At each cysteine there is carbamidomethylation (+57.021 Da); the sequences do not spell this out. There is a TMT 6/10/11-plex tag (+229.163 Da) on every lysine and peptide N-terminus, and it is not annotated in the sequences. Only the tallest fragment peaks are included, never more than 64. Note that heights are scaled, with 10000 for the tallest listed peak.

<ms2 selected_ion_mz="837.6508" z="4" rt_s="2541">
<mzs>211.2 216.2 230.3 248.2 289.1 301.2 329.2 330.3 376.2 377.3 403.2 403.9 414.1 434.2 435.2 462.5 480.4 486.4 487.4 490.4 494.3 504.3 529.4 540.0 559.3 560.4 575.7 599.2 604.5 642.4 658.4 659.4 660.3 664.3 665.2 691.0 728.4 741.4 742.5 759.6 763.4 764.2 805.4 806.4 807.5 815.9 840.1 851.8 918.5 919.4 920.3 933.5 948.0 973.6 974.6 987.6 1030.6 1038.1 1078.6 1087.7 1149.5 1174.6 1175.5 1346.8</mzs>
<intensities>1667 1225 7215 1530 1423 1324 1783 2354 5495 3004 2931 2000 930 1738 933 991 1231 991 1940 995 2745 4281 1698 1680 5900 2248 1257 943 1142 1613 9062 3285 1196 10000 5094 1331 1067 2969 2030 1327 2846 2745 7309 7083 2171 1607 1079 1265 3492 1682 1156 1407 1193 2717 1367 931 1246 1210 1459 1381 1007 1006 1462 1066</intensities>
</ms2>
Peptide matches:
1) ITDVM[+15.9949]ICAGASGVSSCM[+15.9949]GDSGGPLVCQK, very high
Mods: oxidation on M5 and oxidation on M17
Theoretical neutral mass: 3346.5741 Da
Matched intensity: 48%
Fragment matches: y1+ (376.2), y2+ (504.3), y3+ (664.3), y4+ (763.4), y6+ (973.6), y7+ (1030.6), y9+ (1174.6), y11+ (1346.8), b3+ (559.3), b4+ (658.4), b5+ (805.4), b6+ (918.5), b8+ (1149.5), y6++ or y2-NH3+ (487.4), b7+ or b19-H2O++ (1078.6), y8+ or b19++ (1087.7), b3+ 13C (560.4), b4+ 13C (659.4), y3+ 13C (665.2), b6+ 13C (919.4), y6+ 13C (974.6)

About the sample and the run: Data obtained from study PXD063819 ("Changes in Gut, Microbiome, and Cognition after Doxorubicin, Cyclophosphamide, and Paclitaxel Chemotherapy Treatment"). Sample organism: Mus musculus. Protein cleavage by trypsin. The instrument in this experiment was Orbitrap Eclipse. Fragments were measured at unit resolution, so match them within 0.5 m/z.